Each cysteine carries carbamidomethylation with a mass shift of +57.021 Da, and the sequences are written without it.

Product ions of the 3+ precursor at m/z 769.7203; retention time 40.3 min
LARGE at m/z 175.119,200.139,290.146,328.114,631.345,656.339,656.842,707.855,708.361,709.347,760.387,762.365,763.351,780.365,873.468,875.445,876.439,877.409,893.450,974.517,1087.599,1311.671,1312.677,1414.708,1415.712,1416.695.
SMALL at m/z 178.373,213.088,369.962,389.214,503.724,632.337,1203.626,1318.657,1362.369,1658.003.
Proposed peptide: QHASELNLPDDLTLEELVDR (prob. 99%)
Calculated monoisotopic mass: 2306.1390 Da
Error: +0.0 ppm
Share of listed intensity explained: 51%
Bonds covered: 10 of 19
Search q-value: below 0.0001
Source protein: Esterase EstB (estB, A0A0D8FW47)
Location: 157-176
Measured neutral mass: 2306.139 Da
Peak identities: {"175.119": "y1", "213.088": "PD internal", "290.146": "y2", "328.114": "PDD internal", "389.214": "y3", "631.345": "y5", "707.855": "y12++", "760.387": "y6", "780.365": "b7", "873.468": "y7", "875.445": "b8-H2O", "893.450": "b8", "974.517": "y8", "1087.599": "y9", "1414.708": "y12", "1415.712": "y12 isotope"}

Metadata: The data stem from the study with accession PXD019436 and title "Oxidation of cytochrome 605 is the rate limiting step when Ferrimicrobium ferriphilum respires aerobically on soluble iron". Taxon: Ferrimicrobium acidiphilum DSM 19497. Recorded for this sample: strain: DSM 19497; material: cells. The protease used was trypsin. Tandem mass spectra were obtained on Orbitrap Fusion by means of HCD fragmentation.